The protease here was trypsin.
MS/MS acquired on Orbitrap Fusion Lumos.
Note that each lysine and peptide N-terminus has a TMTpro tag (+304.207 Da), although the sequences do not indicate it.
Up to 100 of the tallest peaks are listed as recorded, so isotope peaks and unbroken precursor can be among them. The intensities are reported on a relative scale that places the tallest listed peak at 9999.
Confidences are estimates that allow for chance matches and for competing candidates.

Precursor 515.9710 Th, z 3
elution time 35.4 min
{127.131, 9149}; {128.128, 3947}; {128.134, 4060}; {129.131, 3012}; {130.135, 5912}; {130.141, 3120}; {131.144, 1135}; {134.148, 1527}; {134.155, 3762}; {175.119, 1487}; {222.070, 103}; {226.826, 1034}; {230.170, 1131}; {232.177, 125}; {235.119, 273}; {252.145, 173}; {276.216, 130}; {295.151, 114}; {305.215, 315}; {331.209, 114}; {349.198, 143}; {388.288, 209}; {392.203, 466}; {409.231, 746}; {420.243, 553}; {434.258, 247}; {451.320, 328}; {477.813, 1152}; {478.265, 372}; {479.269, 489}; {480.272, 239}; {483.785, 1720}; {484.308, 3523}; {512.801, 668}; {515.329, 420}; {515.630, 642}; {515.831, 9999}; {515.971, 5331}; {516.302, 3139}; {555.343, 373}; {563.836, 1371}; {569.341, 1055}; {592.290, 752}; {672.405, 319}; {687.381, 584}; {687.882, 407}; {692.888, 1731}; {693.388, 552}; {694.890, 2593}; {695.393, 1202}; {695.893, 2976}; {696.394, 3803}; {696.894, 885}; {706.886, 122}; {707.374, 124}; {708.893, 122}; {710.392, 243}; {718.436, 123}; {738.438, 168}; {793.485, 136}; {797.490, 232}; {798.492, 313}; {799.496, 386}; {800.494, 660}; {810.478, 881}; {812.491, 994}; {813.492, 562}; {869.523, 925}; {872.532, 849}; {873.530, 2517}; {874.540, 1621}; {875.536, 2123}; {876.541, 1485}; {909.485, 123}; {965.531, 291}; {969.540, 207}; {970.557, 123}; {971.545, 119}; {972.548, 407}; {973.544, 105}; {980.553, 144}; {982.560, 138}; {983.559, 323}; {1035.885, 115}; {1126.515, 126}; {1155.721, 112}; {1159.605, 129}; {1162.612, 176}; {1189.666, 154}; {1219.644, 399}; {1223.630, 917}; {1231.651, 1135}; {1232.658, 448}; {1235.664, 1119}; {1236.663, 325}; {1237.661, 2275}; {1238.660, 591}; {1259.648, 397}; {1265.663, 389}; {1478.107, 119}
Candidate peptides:
  DGDKLPHR (confidence 0.95)
Matched intensity: 46%
Bond coverage: 5 of 7
Residues the ladder does not order: G2-D3, P6-H7
Peak identities:
m/z 127.13: reporter
m/z 128.13: reporter
m/z 128.13: reporter
m/z 129.13: reporter
m/z 130.14: reporter
m/z 130.14: reporter
m/z 131.14: reporter
m/z 134.15: reporter
m/z 134.16: reporter
m/z 175.12: y1
m/z 295.15: y2-NH3
m/z 305.22: tag ion
m/z 392.20: y3-NH3
m/z 409.23: y3
m/z 420.24: b1
m/z 477.81: y5++
m/z 512.80: b4++
m/z 515.97: precursor+++
m/z 516.30: precursor+++ isotope
m/z 563.84: y7++
m/z 569.34: b5++
m/z 592.29: b3